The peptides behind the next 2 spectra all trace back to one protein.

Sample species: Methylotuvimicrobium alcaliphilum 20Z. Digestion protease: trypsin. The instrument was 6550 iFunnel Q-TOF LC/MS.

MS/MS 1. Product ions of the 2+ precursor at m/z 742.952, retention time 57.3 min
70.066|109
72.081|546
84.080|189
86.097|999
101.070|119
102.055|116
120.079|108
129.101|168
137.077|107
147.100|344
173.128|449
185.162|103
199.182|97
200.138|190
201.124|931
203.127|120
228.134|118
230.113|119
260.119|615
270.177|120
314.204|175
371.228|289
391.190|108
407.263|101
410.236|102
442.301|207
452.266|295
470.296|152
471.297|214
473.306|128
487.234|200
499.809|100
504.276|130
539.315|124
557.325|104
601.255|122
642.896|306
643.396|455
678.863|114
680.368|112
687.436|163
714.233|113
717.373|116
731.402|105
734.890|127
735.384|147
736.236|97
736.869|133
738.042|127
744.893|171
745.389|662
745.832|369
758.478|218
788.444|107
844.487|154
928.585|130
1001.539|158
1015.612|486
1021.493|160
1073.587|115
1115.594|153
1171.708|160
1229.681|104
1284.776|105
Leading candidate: TVLGVSGLATIGGVIK
How sure: 99%
Could also be: n/a
Peak assignments:
- imm V, 72.081
- imm K-NH3, 84.080
- imm L/I, 86.097
- y1-H2O+, 129.101
- a2+, 173.128
- b2+, 201.124
- int(IGG), 228.134
- b3+, 314.204
- b4+, 371.228
- a5+, 442.301
- b5+, 470.296
- y5+, 473.306
- b6-H2O+, 539.315
- b6+, 557.325
- y14++, 642.896
- y14++ M+1, 643.396
- y7+, 687.436
- y8+, 758.478
- y10+, 928.585
- y11+, 1015.612
- y13+, 1171.708
- y14+, 1284.776

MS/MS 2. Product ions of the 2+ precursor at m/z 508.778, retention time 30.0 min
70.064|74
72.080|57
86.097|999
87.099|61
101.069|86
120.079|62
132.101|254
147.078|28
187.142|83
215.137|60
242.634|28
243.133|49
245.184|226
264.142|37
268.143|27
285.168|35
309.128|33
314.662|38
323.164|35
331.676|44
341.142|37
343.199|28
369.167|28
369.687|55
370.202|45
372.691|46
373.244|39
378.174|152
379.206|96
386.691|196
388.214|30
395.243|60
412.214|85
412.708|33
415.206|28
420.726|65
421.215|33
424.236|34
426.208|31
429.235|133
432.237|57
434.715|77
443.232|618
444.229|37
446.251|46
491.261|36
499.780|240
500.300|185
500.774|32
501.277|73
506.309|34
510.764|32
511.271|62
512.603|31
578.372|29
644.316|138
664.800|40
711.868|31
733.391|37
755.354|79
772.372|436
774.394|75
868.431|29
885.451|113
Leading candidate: QRFPDQLL
How sure: 95%
Could also be: n/a
Peak assignments:
- imm P, 70.064
- imm L/I, 86.097
- imm L/I M+1, 87.099
- a1+, 101.069
- imm F, 120.079
- y1+, 132.101
- y2+, 245.184
- b2-NH3+, 268.143
- b2+, 285.168
- y3+, 373.244
- b6-NH3++, 378.174
- b6++, 386.691
- b3-NH3+, 415.206
- b3+, 432.237
- b7-NH3++, 434.715
- b7++, 443.232
- precursor-H2O++, 499.780
- b4-H2O+, 511.271
- b5+, 644.316
- b6-NH3+, 755.354
- b6+, 772.372
- b7-NH3+, 868.431
- b7+, 885.451

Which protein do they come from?
3-hexulose-6-phosphate synthase (hps1, G4T0K5).

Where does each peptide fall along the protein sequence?
QRFPDQLL (52-59), TVLGVSGLATIGGVIK (85-100).

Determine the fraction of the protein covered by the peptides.
24 of 215 residues; coverage 11%.